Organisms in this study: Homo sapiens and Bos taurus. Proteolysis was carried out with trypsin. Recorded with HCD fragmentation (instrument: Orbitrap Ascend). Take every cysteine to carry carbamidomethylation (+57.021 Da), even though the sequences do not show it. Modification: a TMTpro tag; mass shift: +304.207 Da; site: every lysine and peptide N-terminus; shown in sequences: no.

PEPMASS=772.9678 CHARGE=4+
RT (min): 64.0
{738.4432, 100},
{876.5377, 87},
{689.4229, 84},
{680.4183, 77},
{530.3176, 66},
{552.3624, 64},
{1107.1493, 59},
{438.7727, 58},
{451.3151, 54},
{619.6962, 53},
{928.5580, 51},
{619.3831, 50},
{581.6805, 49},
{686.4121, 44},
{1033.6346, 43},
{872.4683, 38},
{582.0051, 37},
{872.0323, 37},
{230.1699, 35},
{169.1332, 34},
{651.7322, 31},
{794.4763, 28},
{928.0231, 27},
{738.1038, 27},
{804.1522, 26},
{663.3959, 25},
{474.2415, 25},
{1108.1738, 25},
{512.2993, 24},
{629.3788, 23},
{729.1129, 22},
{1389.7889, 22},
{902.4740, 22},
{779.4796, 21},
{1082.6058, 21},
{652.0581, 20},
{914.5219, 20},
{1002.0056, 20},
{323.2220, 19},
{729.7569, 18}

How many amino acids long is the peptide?
It contains 16 residues.

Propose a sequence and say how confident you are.
TLKKDEDIPLFPVQTK (prob. 0.99)

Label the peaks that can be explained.
451.32: y1
552.36: y2
680.42: y3
779.48: y4
876.54: y5
438.77: y5^2+
581.68: b7^3+
928.56: b8^2+
619.38: b8^3+
651.73: b9^3+
1033.63: b10^2+
689.42: b10^3+
1107.15: b11^2+
738.44: b11^3+
663.40: y3-NH3

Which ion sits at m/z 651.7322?
m/z 651.7322 = b9^3+; the first 9 residues (TLKKDEDIP), charge 3+.

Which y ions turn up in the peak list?
y1, y2, y3, y4 and y5.

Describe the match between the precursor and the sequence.
From the calculated m/z, 772.9745, an error of -8.7 ppm follows.